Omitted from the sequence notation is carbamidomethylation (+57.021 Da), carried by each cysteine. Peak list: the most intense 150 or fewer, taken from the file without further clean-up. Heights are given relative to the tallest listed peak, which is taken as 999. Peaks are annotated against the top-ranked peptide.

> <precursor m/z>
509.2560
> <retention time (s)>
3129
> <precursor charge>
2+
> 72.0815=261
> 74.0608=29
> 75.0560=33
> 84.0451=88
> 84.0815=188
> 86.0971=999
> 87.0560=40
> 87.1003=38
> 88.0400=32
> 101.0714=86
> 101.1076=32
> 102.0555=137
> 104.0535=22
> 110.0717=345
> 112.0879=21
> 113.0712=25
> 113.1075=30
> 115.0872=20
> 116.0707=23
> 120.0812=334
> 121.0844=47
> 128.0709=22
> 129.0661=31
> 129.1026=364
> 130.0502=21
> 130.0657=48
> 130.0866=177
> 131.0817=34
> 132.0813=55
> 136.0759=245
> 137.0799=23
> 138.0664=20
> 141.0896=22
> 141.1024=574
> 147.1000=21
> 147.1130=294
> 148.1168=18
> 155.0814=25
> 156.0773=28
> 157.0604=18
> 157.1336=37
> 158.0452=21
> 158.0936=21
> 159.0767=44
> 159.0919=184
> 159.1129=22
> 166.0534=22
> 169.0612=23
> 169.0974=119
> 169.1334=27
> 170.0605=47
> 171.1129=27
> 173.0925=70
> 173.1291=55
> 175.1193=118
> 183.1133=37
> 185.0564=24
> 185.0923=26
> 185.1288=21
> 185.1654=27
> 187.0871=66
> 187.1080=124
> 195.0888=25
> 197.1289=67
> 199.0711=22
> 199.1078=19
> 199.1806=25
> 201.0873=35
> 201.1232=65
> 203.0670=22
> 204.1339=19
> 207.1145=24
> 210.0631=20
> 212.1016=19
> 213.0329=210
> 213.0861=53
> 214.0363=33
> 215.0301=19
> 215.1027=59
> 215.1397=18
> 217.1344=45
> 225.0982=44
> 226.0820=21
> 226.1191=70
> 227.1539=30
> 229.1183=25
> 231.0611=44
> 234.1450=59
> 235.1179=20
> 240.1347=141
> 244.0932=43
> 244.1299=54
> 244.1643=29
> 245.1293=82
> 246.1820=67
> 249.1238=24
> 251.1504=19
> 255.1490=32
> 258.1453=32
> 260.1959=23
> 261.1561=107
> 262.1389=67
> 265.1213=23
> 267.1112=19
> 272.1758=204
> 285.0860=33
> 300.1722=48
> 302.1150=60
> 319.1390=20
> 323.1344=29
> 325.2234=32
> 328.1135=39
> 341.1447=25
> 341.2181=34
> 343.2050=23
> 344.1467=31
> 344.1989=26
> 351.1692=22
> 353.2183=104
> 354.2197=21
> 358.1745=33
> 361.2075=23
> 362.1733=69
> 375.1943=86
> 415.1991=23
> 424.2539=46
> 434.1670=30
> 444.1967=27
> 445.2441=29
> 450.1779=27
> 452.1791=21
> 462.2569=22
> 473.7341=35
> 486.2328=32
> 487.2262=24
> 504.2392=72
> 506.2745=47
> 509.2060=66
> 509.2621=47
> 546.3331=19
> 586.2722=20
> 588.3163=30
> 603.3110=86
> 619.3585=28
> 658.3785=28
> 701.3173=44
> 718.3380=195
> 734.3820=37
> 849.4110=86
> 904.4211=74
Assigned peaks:
immonium V: 72.0815
immonium E-H2O: 84.0451
immonium K-NH3: 84.0815
immonium L/I: 86.0971
immonium N: 87.0560
immonium L/I iso1: 87.1003
immonium D: 88.0400
immonium K: 101.1076
immonium E: 102.0555
y1-H2O: 129.1026
y1-NH3: 130.0866
y1: 147.1130
y1 iso1: 148.1168
immonium W: 159.0919
y2-NH3: 244.1299
y2: 261.1561
a2: 272.1758
b2: 300.1722
DVE internal: 344.1467
y3-NH3: 358.1745
y3: 375.1943
b3: 415.1991
y7-NH3++: 444.1967
y4-H2O: 486.2328
y4: 504.2392
y5: 603.3110
y6-NH3: 701.3173
y6: 718.3380
y7: 904.4211
Rank 1: IWDVENNK
How sure: secure, 99%
Could also be: none in contention
Elemental formula: C45H68N12O15
Mass error: +4.7 ppm
Backbone bonds with an ion: 7 of 7
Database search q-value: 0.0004
From protein: Target of rapamycin complex subunit lst8 (mlst-8, P91040)
Protein's organism: Caenorhabditis elegans
Observed mass: 1016.497 Da

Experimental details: Species listed for the study: Caenorhabditis elegans and Homo sapiens. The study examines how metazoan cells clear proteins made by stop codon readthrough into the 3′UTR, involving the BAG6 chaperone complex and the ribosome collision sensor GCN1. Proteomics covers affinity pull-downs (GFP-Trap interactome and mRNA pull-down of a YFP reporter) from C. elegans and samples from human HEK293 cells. Protein digestion was performed with trypsin. MS/MS on Q Exactive HF, fragmentation by HCD.